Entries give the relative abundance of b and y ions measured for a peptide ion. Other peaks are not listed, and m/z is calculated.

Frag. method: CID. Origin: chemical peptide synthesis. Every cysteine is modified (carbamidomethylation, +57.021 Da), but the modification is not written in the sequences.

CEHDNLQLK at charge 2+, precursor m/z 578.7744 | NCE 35
251.173 1 y4 2+
260.197 12 y2
271.587 1 b4 2+
290.081 8 b2
308.195 1 y5 2+
328.608 1 b5 2+
365.708 1 y6 2+
385.150 2 b6 2+
388.255 7 y3
427.139 11 b3
434.238 100 y7 2+
449.180 7 b7 2+
498.759 5 y8 2+
501.340 8 y4
505.722 6 b8 2+
542.166 22 b4
615.382 22 y5
656.209 5 b5
730.409 33 y6
769.293 13 b6
867.468 42 y7
897.352 24 b7
996.511 1 y8
1010.436 24 b8

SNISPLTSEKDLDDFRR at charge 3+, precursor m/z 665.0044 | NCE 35
202.082 5 b2
239.648 1 y3 2+
297.161 3 y4 2+
315.166 5 b3
331.220 1 y2
402.198 4 b4
411.217 7 y6 2+
468.730 1 y7 2+
478.288 2 y3
499.251 1 b5
529.280 1 b10 2+
532.778 2 y8 2+
586.793 3 b11 2+
593.315 4 y4
612.335 2 b6
640.815 3 y10 2+
643.335 7 b12 2+
691.339 3 y11 2+
708.342 1 y5
713.383 2 b7
747.881 2 y12 2+
758.362 1 b14 2+
796.407 84 y13 2+
800.415 1 b8
821.426 2 y6
831.896 6 b15 2+
839.923 100 y14 2+
896.465 39 y15 2+
929.457 1 b9
936.453 1 y7
953.487 2 y16 2+
1057.552 1 b10
1064.548 1 y8
1172.579 1 b11
1193.591 1 y9
1400.690 1 b13
1515.717 1 b14

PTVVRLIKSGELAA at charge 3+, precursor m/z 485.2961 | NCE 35
161.092 7 y2
199.108 15 b2
274.176 3 y3
277.176 3 b5 2+
298.176 3 b3
338.187 1 y7 2+
390.261 7 b7 2+
394.729 2 y8 2+
397.245 5 b4
451.271 2 y9 2+
454.308 19 b8 2+
460.240 2 y5
526.335 2 b10 2+
529.322 2 y10 2+
547.272 2 y6
553.346 5 b5
578.856 19 y11 2+
590.856 18 b11 2+
628.390 100 y12 2+
647.398 64 b12 2+
666.430 5 b6
675.367 6 y7
678.914 50 y13 2+
682.917 77 b13 2+
779.514 39 b7
788.451 1 y8
901.535 1 y9
907.609 3 b8
994.641 1 b9
1057.636 1 y10
1156.705 1 y11

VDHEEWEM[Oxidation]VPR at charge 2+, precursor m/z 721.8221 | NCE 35
215.103 1 b2
272.172 16 y2
305.627 1 b5 2+
324.163 1 y5 2+
352.162 10 b3
371.240 5 y3
417.202 1 y6 2+
463.188 4 b7 2+
481.204 13 b4
518.276 11 y4
546.245 1 y8 2+
586.240 1 b9 2+
610.247 19 b5
614.774 100 y9 2+
647.318 17 y5
672.288 12 y10 2+
796.326 11 b6
833.397 29 y6
925.369 9 b7
962.440 31 y7
1072.404 6 b8
1091.483 23 y8
1171.472 17 b9
1228.542 1 y9
1268.525 1 b10
1343.568 1 y10

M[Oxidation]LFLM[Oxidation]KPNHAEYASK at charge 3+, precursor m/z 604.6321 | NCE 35
234.145 4 y2
234.626 4 y4 2+
261.127 10 b2
299.148 1 y5 2+
305.182 1 y3
334.666 1 y6 2+
398.708 1 b6 2+
403.196 3 y7 2+
408.195 15 b3
447.235 1 b7 2+
460.217 1 y8 2+
468.245 4 y4
504.256 2 b8 2+
508.743 8 y9 2+
521.279 2 b4
572.786 18 b9 2+
572.791 18 y10 2+
597.288 6 y5
646.309 11 y11 2+
668.315 7 b5
668.325 7 y6
672.826 2 b11 2+
702.851 47 y12 2+
754.357 2 b12 2+
776.385 100 y13 2+
796.410 2 b6
805.384 4 y7
832.927 11 y14 2+
833.392 11 b14 2+
893.462 1 b7
919.427 1 y8
1007.505 1 b8
1016.480 4 y9
1144.564 1 b9
1144.575 1 y10
1291.610 1 y11
1404.694 1 y12

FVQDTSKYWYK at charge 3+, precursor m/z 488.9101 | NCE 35
147.113 1 y1
155.592 1 y2 2+
247.144 9 b2
310.176 1 y2
330.163 1 y4 2+
375.203 1 b3
394.211 1 y5 2+
437.727 1 y6 2+
488.250 1 y7 2+
496.255 1 y3
545.764 4 y8 2+
609.793 100 y9 2+
659.319 16 y4
659.327 16 y10 2+
659.809 16 b10 2+
678.309 1 b6
787.414 1 y5
806.404 1 b7
874.446 1 y6
969.468 1 b8
975.493 1 y7
1090.520 1 y8
1155.547 1 b9

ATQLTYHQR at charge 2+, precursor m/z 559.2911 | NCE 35
173.092 2 b2
175.119 4 y1
301.151 17 b3
302.154 1 y4 2+
303.178 28 y2
352.677 2 y5 2+
408.206 1 b7 2+
409.219 3 y6 2+
414.235 13 b4
440.236 37 y3
472.235 4 b8 2+
473.249 41 y7 2+
515.282 17 b5
523.773 22 y8 2+
603.300 59 y4
678.346 3 b6
704.347 100 y5
815.405 23 b7
817.432 60 y6
943.463 12 b8
945.490 15 y7
1046.538 1 y8

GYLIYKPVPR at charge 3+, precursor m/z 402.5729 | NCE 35
175.119 1 y1
186.124 1 y3 2+
221.092 13 b2
234.650 4 y4 2+
272.172 2 y2
298.698 1 y5 2+
334.176 9 b3
369.713 35 b6 2+
380.229 14 y6 2+
418.239 1 b7 2+
436.771 43 y7 2+
447.260 7 b4
468.293 31 y4
493.313 100 y8 2+
574.845 1 y9 2+
596.388 1 y5
610.324 3 b5
738.419 1 b6
759.451 1 y6
835.471 1 b7
872.535 1 y7
934.540 1 b8

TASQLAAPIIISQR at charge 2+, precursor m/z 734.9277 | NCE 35
260.124 1 b3
303.178 1 y2
388.183 3 b4
390.210 14 y3
449.279 1 y8 2+
501.267 13 b5
503.294 11 y4
541.340 1 y10 2+
572.304 15 b6
605.369 3 y11 2+
616.378 6 y5
643.341 28 b7
648.885 9 y12 2+
684.404 1 y13 2+
729.462 1 y6
740.394 1 b8
826.515 100 y7
853.478 4 b9
897.552 60 y8
966.562 7 b10
968.589 58 y9
1079.646 9 b11
1081.673 12 y10
1166.678 1 b12
1209.731 1 y11
1294.737 1 b13
1296.763 1 y12